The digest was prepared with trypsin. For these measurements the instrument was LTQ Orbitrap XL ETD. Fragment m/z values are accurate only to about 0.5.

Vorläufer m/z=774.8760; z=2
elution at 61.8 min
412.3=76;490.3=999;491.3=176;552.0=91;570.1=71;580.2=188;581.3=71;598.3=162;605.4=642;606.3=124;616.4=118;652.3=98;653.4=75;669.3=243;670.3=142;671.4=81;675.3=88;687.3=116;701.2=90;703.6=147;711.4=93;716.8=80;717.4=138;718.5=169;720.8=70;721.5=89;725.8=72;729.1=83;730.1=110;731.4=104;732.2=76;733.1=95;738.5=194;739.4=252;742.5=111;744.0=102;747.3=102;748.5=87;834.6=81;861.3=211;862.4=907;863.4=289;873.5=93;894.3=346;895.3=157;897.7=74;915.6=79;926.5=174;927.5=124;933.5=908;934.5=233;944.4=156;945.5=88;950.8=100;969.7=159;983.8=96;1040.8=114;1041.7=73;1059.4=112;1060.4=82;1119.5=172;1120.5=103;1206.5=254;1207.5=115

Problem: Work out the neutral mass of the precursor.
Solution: Evaluating 2 × (m/z − 1.00728) gives 1547.737 Da.

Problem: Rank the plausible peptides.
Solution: ENVSWASGIDPFAR
Reliability: 0.99

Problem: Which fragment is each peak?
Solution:
412.3	b4-H2O
490.3	y4
491.3	y4 M+1
598.3	b5-H2O
605.4	y5
606.3	y5 M+1
616.4	b5
669.3	b6-H2O
687.3	b6
718.5	y6
862.4	y8
863.4	y8 M+1
915.6	y9-H2O
926.5	b9-H2O
927.5	b9-H2O M+1
933.5	y9
934.5	y9 M+1
944.4	b9
945.5	b9 M+1
1059.4	b10
1060.4	b10 M+1
1119.5	y10
1120.5	y10 M+1
1206.5	y11
1207.5	y11 M+1